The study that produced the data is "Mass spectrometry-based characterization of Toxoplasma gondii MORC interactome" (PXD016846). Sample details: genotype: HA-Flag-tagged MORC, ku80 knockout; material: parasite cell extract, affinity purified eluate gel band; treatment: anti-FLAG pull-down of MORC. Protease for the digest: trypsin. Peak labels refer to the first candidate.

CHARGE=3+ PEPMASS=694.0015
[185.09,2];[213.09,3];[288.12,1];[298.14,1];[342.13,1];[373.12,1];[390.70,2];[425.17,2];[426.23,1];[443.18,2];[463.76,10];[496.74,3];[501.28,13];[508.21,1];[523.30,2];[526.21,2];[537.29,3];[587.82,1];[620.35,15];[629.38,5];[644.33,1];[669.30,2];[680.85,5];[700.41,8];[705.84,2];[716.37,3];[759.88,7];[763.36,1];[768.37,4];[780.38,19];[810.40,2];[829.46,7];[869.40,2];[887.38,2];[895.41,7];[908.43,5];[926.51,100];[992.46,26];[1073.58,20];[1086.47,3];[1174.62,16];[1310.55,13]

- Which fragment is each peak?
  501.28 y5; 629.38 y6 +K; 700.41 y7 +A; 829.46 y8 +E; 926.51 y9 +P; 463.76 y9++; 1073.58 y10 +F; 537.29 y10++; 1174.62 y11 +T; 587.82 y11++; 680.85 y13++ +GE; 716.37 y14++ +A; 759.88 y15++ +S; 810.40 y16++ +T; 213.09 b2-H2O; 342.13 b3-H2O; 443.18 b4-H2O; 185.09 internal-PS; 288.12 internal-GET; 298.14 internal-PEA; 426.23 internal-PEAK

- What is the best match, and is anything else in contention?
  ETETTSAGETFPEAKPSAAR
Confidence in the match: 99%

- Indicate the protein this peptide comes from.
  ELM2 domain-containing protein (TGVEG_275680, A0A125YID5, Toxoplasma gondii), residues 98 to 117; the same sequence is also encoded elsewhere (other genes: 1).